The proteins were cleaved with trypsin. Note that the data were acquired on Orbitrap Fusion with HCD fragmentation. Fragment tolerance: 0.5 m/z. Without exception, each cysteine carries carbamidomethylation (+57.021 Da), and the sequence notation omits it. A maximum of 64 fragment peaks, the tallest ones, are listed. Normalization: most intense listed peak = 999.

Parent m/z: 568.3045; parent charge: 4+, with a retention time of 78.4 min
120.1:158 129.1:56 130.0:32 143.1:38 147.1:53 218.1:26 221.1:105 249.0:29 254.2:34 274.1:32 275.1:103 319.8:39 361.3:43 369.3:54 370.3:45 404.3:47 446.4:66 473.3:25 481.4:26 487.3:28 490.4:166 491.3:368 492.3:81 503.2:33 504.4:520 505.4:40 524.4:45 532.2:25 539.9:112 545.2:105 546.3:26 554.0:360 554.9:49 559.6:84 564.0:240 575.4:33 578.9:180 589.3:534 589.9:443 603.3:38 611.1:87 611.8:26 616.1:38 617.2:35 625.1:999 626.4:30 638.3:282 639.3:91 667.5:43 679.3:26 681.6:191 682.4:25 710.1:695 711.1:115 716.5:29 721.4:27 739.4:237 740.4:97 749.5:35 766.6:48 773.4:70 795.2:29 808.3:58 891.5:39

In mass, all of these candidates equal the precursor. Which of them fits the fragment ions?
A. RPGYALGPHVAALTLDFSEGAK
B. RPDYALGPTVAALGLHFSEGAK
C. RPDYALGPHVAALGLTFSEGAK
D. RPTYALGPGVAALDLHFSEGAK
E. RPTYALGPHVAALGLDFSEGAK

C fits best. A count of matched b and y ions gives 12 for A, 16 for B, 25 for C, 13 for D and 15 for E.

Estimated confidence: 0.99
Labelled peaks:
147.1  y1
218.1  y2
275.1  y3
404.3  y4
491.3  y5
638.3  y6
739.4  y7
749.5  y15(2+)
254.2  b2
369.3  b3
532.2  b4
603.3  b5
716.5  b6
773.4  b7
504.4  b9(2+)
554.0  b10(2+)
589.3  b11(2+)
625.1  b12(2+)
681.6  b13(2+)
710.1  b14(2+)
766.6  b15(2+)
721.4  y7-18
891.5  y9-18
564.0  prec-18(4+)
120.1  imm(F)
492.3  y5+i
639.3  y6+i
740.4  y7+i